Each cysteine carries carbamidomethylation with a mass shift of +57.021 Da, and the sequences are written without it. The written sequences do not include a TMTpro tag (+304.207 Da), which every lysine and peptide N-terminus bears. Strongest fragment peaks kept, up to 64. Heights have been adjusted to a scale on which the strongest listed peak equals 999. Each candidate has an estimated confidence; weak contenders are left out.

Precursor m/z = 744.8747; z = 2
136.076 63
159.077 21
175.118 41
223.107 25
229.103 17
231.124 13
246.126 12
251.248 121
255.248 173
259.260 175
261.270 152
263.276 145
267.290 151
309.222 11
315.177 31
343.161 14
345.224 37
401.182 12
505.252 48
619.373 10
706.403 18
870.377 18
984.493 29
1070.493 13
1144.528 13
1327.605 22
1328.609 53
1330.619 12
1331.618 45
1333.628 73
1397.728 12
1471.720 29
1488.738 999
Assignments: imm Y (136.076); y1 (175.118); y3 (345.224); y4 (505.252); b3 (619.373); b4 (706.403); y7 (870.377); b6 (984.493); y9 (1070.493); b7 (1144.528); precursor (1488.738)
Candidate sequences:
1. NSLSYDCIGR	good, 90%
Calculated mass: 1487.7363 Da; Precursor mass error: -1.0 ppm; Share of listed intensity explained: 49%; Bonds covered: 6 of 9; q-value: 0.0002; Order taken from the database: S2-L3, Y5-D6, I8-G9

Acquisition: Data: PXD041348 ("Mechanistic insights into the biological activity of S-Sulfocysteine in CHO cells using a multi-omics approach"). The sample material stems from Cricetulus griseus. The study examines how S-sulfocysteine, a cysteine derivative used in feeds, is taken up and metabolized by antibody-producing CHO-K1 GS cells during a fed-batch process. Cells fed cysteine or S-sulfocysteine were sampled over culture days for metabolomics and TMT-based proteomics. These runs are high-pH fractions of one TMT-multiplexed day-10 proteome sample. Recorded for this sample: run type: fraction series; strain: CHO-K1 GS; material: cells; extract: tryptic peptides, high pH reversed-phase fraction; fraction: fraction 2. Digestion of the proteins employed trypsin. Mass spectrometer used: timsTOF Pro.